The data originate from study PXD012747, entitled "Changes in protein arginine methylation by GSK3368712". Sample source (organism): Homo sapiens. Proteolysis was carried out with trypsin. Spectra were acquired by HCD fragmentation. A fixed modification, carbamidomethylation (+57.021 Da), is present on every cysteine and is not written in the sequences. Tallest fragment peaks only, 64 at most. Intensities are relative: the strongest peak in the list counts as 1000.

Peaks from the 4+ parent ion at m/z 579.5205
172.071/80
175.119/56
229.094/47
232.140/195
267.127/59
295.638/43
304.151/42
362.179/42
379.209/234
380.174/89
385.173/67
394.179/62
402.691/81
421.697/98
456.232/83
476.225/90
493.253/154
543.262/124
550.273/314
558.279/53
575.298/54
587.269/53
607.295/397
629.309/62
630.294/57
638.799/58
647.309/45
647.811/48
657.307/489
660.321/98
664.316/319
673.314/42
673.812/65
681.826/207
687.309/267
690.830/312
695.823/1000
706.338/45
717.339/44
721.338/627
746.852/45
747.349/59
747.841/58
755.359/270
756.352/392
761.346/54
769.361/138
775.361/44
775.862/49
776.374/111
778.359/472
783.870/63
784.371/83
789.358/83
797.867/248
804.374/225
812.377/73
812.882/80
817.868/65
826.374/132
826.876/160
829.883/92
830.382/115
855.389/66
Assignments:
175.12  y1 +R
232.14  y2 +G
379.21  y3 +F
493.25  y4 +N
550.27  y5 +G
607.30  y6 +G
304.15  y6++
664.32  y7 +G
721.34  y8 +G
778.36  y9 +G
690.83  y15++
756.35  y16++ +M
829.88  y17++ +F
543.26  b7
657.31  b8 +N
804.37  b9 +F
402.69  b9++
638.80  b14++
695.82  b15++ +N
769.36  b16++ +F
797.87  b17++ +G
826.37  b18++ +G
362.18  y3-NH3
476.23  y4-NH3
267.13  y5-NH3++
295.64  y6-NH3++
747.84  y16-NH3++
394.18  b9-NH3++
630.29  b14-NH3++
687.31  b15-NH3++
789.36  b17-NH3++
817.87  b18-NH3++
629.31  a8
172.07  internal GN
229.09  internal GGN
826.88  b18++ iso1
830.38  y17++ iso1
First choice: GR(me)GGGSGNFMGR(me)GGNFGGGGGNFGR [more likely than not]
Measured neutral mass: 2314.053 Da